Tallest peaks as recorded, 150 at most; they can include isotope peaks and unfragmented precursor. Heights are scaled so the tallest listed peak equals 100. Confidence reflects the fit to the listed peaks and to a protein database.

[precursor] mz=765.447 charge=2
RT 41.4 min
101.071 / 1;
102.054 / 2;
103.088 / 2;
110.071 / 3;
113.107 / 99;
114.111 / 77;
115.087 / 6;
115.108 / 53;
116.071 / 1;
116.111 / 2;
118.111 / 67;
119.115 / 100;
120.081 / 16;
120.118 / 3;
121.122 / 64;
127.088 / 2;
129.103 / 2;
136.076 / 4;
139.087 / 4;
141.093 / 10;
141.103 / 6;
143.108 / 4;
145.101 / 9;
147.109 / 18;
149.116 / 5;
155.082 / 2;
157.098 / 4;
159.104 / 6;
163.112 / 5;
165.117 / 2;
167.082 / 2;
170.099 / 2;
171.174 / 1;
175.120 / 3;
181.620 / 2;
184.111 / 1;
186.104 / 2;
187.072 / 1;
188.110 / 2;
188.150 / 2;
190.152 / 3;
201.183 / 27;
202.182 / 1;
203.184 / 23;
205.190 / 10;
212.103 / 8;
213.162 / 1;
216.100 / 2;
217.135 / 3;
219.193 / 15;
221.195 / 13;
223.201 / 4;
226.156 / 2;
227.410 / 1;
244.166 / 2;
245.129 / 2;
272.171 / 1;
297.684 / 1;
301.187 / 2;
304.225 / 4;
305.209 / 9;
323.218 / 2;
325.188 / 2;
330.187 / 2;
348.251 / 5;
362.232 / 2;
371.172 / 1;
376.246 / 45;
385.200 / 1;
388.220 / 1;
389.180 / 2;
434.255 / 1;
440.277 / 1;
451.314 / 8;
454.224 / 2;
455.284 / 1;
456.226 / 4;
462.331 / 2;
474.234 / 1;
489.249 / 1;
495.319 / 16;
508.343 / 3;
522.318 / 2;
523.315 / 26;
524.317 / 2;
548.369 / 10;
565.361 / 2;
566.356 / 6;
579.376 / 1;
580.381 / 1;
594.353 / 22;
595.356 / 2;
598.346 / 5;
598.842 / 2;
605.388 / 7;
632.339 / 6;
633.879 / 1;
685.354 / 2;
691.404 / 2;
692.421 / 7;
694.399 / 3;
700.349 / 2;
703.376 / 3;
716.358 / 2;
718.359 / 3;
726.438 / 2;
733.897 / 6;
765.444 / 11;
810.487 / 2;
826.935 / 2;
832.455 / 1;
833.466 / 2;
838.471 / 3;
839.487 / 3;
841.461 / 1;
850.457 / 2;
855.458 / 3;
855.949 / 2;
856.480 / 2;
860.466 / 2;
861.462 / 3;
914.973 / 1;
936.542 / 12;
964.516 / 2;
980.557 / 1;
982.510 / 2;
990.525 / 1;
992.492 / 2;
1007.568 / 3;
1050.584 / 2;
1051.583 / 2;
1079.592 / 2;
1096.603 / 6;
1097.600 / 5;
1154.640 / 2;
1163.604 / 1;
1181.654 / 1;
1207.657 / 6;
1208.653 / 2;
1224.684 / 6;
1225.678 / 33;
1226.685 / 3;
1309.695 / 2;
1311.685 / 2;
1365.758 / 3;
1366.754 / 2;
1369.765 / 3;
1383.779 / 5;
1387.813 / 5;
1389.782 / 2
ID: [iTRAQ8plex]-AFAPFSGPK[iTRAQ8plex]
Confidence: 99%
Modifications: an iTRAQ 8-plex tag on the N-terminus and an iTRAQ 8-plex tag on K9; Formula: C59[13C]14H112N16[15N]2O17; Matched intensity: 60%; Bonds covered: 8 of 8; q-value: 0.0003; Protein's organism: Capra hircus
Assigned peaks: {"113.107": "reporter ion", "114.111": "reporter ion", "115.108": "reporter ion", "116.111": "reporter ion", "118.111": "reporter ion", "119.115": "reporter ion", "120.118": "reporter ion", "121.122": "reporter ion", "305.209": "cleaved tag", "348.251": "a1", "376.246": "b1", "389.180": "internal PFSG", "451.314": "y1", "495.319": "a2", "523.315": "b2", "524.317": "b2 M+1", "548.369": "y2", "566.356": "a3", "594.353": "b3", "595.356": "b3 M+1", "605.388": "y3", "691.404": "b4", "692.421": "y4", "765.444": "parent²⁺", "838.471": "b5", "839.487": "y5", "936.542": "y6", "964.516": "b7-H2O", "982.510": "b7", "1007.568": "y7", "1051.583": "a8", "1079.592": "b8", "1154.640": "y8"}

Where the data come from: The analysed material came from Capra hircus. Protein digestion was performed with trypsin. Acquisition instrument: Q Exactive HF.